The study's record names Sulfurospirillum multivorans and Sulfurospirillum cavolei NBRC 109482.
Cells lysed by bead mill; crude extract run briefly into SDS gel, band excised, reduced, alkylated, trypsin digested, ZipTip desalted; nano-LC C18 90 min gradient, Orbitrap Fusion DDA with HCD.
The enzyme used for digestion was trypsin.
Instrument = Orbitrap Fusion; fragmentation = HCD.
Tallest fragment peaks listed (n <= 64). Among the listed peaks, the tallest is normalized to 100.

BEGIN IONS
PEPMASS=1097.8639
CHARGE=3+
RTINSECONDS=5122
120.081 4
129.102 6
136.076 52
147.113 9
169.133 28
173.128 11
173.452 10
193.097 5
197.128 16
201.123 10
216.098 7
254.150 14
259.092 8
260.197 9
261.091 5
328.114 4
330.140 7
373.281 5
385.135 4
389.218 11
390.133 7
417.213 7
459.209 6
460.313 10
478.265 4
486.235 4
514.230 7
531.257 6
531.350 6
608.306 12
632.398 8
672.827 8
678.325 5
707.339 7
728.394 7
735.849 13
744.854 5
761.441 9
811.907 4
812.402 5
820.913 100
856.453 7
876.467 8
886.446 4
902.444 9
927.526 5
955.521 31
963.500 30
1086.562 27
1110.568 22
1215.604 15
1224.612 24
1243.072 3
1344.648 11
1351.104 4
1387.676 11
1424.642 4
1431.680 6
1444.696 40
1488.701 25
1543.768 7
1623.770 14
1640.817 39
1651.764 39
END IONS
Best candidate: SLEEIRQVMEESGYPVGYNFSDETASLLK
Match probability: 0.99
Modified residues: none
Precursor mass error: +1.4 ppm
Matched intensity: 91%
Backbone bonds with an ion: 25 of 28
Source protein: DNA-directed RNA polymerase subunit alpha (rpoA, A0AA86AP40)
Location: 296-324
Species: Sulfurospirillum multivorans
Order not shown by the fragments: S1-L2, I5-R6
Interpreted peaks:
Imm-F: 120.081
y1-H2O: 129.102
Imm-Y: 136.076
y1: 147.113
int PV-CO: 169.133
a2: 173.128
int PV: 197.128
b2: 201.123
int PVG: 254.150
int EE: 259.092
y2: 260.197
int ME: 261.091
y3: 373.281
int MEE: 390.133
int GYPV: 417.213
b4: 459.209
y4: 460.313
b8++: 478.265
int PVGYN: 531.257
y5: 531.350
b10++: 608.306
y6: 632.398
b11++: 672.827
int PVGYNF: 678.325
b12-H2O++: 707.339
b6: 728.394
b13-H2O++: 735.849
b13++: 744.854
y7: 761.441
y15-H2O++: 811.907
y15-NH3++: 812.402
y15++: 820.913
b7: 856.453
y8: 876.467
y16++: 902.444
a8: 927.526
b8: 955.521
y9: 963.500
b9: 1086.562
y10: 1110.568
b10: 1215.604
y11: 1224.612
b11: 1344.648
y12: 1387.676
b12: 1431.680
y13: 1444.696
b13: 1488.701
y14: 1543.768
a14: 1623.770
y15: 1640.817
b14: 1651.764